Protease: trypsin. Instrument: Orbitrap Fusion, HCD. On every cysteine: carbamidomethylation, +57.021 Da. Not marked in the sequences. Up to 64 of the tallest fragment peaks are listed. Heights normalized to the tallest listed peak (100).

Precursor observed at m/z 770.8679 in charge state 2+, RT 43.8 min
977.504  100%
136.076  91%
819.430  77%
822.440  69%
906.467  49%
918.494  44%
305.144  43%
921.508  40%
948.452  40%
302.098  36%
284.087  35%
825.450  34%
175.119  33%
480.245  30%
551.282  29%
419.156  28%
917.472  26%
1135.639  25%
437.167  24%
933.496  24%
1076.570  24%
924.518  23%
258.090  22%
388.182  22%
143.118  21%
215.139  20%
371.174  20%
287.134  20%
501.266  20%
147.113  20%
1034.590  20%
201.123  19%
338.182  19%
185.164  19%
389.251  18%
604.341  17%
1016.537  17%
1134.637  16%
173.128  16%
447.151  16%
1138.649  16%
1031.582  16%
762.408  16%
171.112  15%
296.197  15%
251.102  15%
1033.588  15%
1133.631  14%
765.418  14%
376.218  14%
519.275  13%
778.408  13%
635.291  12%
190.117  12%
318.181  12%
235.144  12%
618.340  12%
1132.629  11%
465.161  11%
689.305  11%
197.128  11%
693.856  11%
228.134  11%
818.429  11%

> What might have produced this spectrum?
EGDYVAGANIAGFEK (99%)

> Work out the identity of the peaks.
136.076 -> imm Y, 147.113 -> y1, 228.134 -> int(VAG), 284.087 -> b3-18, 302.098 -> b3, 437.167 -> a4, 447.151 -> b4-18, 465.161 -> b4, 480.245 -> y4, 551.282 -> y5, 778.408 -> y7, 906.467 -> y9, 977.504 -> y10, 1076.570 -> y11

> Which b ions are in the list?
b3 and b4.

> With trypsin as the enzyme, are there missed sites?
No.

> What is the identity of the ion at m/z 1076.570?
m/z 1076.570 is due to y11, that is, the last 11 residues (VAGANIAGFEK), charge 1+.